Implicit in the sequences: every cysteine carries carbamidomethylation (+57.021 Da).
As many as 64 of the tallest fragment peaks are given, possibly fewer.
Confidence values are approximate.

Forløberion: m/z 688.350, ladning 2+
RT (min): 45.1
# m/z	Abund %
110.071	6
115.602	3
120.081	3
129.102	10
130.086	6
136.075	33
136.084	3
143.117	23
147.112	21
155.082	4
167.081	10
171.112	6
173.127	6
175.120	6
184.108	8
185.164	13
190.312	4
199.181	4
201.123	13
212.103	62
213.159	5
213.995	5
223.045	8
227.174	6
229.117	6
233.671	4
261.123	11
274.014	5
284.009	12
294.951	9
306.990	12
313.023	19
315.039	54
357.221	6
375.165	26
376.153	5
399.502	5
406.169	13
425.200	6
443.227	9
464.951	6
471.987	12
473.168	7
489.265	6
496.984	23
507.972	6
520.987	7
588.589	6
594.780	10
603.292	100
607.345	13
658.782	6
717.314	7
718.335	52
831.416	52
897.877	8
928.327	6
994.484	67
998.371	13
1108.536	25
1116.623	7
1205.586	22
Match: GLPNYLNDDQVK
Reliability: 90%
Modified residues: none
Theoretical neutral mass: 1374.6779 Da
Protein: Splicing factor U2AF 65 kDa subunit (U2AF2, P26368)
Taxon: Homo sapiens
Labelled peaks:
  147.11 y1
  489.27 y4
  718.34 y6
  831.42 y7
  994.48 y8
  1205.59 y10
  603.29 y10²⁺
  171.11 b2
  129.10 y1-H2O
  130.09 y1-NH3
  594.78 y10-NH3²⁺
  143.12 a2
  184.11 internal PN-CO
  212.10 internal PN
  375.17 internal PNY
  717.31 internal PNYLND
  136.08 immonium Y

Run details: This one is from Homo sapiens. For these spectra the fragmentation method was HCD.